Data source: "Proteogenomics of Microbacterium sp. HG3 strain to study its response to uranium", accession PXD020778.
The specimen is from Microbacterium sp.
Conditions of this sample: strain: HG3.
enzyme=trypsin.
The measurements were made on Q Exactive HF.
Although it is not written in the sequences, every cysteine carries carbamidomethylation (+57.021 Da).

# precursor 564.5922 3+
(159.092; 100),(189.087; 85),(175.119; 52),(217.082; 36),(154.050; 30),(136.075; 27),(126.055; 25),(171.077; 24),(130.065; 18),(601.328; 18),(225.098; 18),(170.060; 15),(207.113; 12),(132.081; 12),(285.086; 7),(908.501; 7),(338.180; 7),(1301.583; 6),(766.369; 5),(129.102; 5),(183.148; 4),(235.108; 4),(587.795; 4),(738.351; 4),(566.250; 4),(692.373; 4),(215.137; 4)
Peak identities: 175.119 is y1 +R, 601.328 is y5, 587.795 is y11(2+), 738.351 is y13(2+) +WD, 217.082 is b2 +SE, 1301.583 is b12, 189.087 is a2, 159.092 is imm W
Possible sequences:
  SEWDGSDASRPLTDR	probable, 90%
Modified residues: none
Formula: C69H106N22O28
Error: +0.0 ppm
Backbone bonds with an ion: 5 of 14
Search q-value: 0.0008
Order not shown by the fragments: S1-E2, W3-D4, G5-R10, P11-L12, T13-D14